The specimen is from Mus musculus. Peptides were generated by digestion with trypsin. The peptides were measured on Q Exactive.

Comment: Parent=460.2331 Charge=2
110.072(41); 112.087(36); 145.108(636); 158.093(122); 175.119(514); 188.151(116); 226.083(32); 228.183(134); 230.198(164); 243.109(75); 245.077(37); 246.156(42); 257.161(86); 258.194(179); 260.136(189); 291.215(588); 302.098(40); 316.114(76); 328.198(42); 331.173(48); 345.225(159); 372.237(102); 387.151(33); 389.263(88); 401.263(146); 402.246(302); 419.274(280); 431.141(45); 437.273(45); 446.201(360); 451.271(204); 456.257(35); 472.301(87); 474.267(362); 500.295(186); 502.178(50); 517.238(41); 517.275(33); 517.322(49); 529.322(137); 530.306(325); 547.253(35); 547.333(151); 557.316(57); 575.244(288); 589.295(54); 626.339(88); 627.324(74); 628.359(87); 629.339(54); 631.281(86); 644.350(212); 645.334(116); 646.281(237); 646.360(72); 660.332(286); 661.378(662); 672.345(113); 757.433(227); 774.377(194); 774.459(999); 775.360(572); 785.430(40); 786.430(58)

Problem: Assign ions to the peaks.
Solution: 112.09 (immonium R-NH3); 145.11 (intact tag); 158.09 (y_1-NH3); 175.12 (y_1); 257.16 (y_2-NH3); 260.14 (b_1); 316.11 (int ADE); 328.20 (y_3-NH3); 331.17 (b_2); 345.23 (y_3); 387.15 (int ADEA); 446.20 (b_3); 456.26 (y_4-H2O); 474.27 (y_4); 547.25 (a_4); 575.24 (b_4); 589.30 (y_5); 646.28 (b_5); 660.33 (y_6)

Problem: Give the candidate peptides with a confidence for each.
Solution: [+144.1021]-DADEAVR (very strong)

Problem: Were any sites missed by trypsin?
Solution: Count: 0.

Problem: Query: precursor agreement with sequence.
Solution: A theoretical m/z of 460.2337 puts the error at -1.3 ppm.